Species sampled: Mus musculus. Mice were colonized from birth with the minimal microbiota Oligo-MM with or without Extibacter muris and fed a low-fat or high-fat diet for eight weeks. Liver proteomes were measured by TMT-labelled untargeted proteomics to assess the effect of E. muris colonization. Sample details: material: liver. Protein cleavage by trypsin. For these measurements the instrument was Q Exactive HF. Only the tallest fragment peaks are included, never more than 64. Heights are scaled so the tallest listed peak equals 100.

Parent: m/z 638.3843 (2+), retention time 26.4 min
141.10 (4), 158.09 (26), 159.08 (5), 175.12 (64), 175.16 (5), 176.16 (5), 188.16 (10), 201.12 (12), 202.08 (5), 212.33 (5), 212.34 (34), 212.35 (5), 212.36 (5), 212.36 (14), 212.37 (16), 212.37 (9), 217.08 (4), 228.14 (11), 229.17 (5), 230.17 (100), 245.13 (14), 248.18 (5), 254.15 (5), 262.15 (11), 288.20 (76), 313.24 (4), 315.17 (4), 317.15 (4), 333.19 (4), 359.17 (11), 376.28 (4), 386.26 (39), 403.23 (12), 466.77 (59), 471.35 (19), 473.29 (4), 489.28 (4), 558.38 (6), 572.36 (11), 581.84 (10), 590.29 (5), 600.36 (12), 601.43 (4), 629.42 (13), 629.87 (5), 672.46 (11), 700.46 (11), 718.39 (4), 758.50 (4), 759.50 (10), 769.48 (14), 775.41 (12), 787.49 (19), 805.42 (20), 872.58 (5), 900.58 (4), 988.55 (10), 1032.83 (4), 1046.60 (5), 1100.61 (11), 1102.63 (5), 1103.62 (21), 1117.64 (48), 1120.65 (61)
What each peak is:
175.12: y1 +R
262.15: y2 +S
489.28: y4 +LN
718.39: y7 +AAS
805.42: y8 +S
581.84: y9++ +K(+229.16)
471.35: b2 +LK(+229.16)
558.38: b3 +S
629.42: b4 +A
700.46: b5 +A
787.49: b6 +S
900.58: b7 +L
158.09: y1-NH3
245.13: y2-NH3
359.17: y3-NH3
769.48: b6-H2O
601.43: a4
672.46: a5
759.50: a6
872.58: a7
629.87: precursor-NH3++
315.17: internal SLN
317.15: internal SAAS
230.17: tag ion
Peptide: LK(+229.16)SAASLNSR
How sure: firm
Modifications: a TMT 6/10/11-plex tag on K2
Molecular formula: C51[13C]4H99N16[15N]O17
Error: +2.4 ppm
Share of listed intensity explained: 40%
Bonds covered: 9 of 9
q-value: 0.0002
Neutral mass: 1274.754 Da
Order not fixed by the main ion series: none